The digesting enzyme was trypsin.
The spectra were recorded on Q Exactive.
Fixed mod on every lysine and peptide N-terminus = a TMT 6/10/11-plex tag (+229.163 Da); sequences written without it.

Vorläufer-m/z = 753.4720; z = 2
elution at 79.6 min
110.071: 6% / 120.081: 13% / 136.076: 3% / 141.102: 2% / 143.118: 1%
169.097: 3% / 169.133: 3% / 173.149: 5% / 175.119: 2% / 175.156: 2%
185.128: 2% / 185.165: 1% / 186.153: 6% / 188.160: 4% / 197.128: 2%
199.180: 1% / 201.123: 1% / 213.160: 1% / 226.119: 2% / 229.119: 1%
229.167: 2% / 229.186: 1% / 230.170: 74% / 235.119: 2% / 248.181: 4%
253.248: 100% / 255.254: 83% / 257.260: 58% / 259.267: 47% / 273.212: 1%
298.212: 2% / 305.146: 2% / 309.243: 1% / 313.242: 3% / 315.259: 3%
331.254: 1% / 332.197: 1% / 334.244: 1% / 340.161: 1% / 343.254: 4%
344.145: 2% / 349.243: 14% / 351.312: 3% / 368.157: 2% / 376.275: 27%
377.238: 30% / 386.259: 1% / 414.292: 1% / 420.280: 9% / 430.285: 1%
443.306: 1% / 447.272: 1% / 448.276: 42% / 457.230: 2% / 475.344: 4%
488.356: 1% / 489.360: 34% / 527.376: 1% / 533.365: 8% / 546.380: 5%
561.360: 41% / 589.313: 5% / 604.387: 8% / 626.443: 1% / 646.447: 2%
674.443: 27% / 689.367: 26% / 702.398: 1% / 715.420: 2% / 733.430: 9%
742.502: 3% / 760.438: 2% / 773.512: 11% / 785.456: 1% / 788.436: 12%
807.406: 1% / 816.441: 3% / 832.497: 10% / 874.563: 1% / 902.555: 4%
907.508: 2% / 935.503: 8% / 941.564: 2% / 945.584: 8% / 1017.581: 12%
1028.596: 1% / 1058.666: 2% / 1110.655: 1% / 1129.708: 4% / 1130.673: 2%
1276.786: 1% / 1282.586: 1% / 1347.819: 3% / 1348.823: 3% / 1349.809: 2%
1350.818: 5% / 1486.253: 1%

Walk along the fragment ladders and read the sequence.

The precursor at m/z 753.4720, charge 2+, has a neutral mass of 1504.929 Da.

y series, reading in from the C-terminus, initial value water plus a proton (19.018):
y1 376.275: +357.257 = K(+229.16)
y2 489.360: +113.085 = L/I
y3 604.387: +115.027 = D
y4 733.430: +129.043 = E
y5 832.497: +99.067 = V
y6 945.584: +113.087 = L/I
y7 1058.666: +113.082 = L/I
y8 1129.708: +71.042 = A
Mass difference, last y ion to MH+: 376.23 = F with the terminal +229.16

The b ions, taken from the N-terminus, build up from a proton (1.007):
b1 377.238: +376.231 = F with the terminal +229.16
b2 448.276: +71.038 = A
b3 561.360: +113.084 = L/I
b4 674.443: +113.083 = L/I
b5 773.512: +99.069 = V
b6 902.555: +129.043 = E
b7 1017.581: +115.026 = D
b8 1130.673: +113.092 = L/I
What remains between the final b ion and the whole peptide (MH+, less water)? 357.25 = K(+229.16)

The sequence assigned to this spectrum is FALLVEDLK, and its computed mass is 1504.927 Da. Caveat: nothing in these steps tells L from I.

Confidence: 0.99
Peaks accounted for:
  376.275 y_1
  489.360 y_2
  604.387 y_3
  733.430 y_4
  832.497 y_5
  945.584 y_6
  1058.666 y_7
  1129.708 y_8
  377.238 b_1
  448.276 b_2
  561.360 b_3
  674.443 b_4
  773.512 b_5
  902.555 b_6
  1017.581 b_7
  1130.673 b_8
  715.420 y_4-H2O
  349.243 a_1
  420.280 a_2
  533.365 a_3
  646.447 a_4
  874.563 a_6
  298.212 ALL internal
  344.145 VED internal
  457.230 LVED internal
  120.081 immonium F
  230.170 intact tag